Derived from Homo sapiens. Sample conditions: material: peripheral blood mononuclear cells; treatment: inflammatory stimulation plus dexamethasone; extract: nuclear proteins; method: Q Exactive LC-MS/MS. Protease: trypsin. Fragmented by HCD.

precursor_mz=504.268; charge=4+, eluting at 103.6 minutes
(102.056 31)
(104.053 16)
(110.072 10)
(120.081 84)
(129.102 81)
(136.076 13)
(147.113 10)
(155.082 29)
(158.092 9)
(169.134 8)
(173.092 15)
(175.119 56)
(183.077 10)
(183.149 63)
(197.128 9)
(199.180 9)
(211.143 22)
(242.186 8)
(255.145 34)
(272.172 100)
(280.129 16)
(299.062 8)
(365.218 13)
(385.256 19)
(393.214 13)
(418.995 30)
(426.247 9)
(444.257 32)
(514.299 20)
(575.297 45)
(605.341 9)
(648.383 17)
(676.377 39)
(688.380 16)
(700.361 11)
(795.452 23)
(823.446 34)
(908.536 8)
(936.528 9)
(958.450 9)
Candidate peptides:
* EAPILKEFKEEGEEIPR: 90%
Molecular formula: C90H144N22O30
Calculated monoisotopic mass: 2013.0419 Da
Source protein: Apoptotic chromatin condensation inducer in the nucleus (ACIN1, Q9UKV3)
Position in protein: 297-313
Protein's organism: Homo sapiens
Measured neutral mass: 2013.043 Da
Order not fixed by the main ion series: E1-K9, G12-E13
Peak assignments:
(102.056 31) (a1)
(104.053 16) (unknown)
(110.072 10) (unknown)
(120.081 84) (F immonium)
(129.102 81) (unknown)
(136.076 13) (unknown)
(147.113 10) (unknown)
(155.082 29) (unknown)
(158.092 9) (y1-NH3)
(169.134 8) (unknown)
(173.092 15) (a2)
(175.119 56) (y1)
(183.077 10) (b2-H2O)
(183.149 63) (PI-CO internal)
(197.128 9) (unknown)
(199.180 9) (unknown)
(211.143 22) (PI internal)
(242.186 8) (LK internal)
(255.145 34) (y2-NH3)
(272.172 100) (y2)
(280.129 16) (b3-H2O)
(299.062 8) (unknown)
(365.218 13) (unknown)
(385.256 19) (y3)
(393.214 13) (b4-H2O)
(418.995 30) (unknown)
(426.247 9) (unknown)
(444.257 32) (unknown)
(514.299 20) (y4)
(575.297 45) (unknown)
(605.341 9) (unknown)
(648.383 17) (unknown)
(676.377 39) (unknown)
(688.380 16) (unknown)
(700.361 11) (y6)
(795.452 23) (unknown)
(823.446 34) (unknown)
(908.536 8) (unknown)
(936.528 9) (unknown)
(958.450 9) (y8)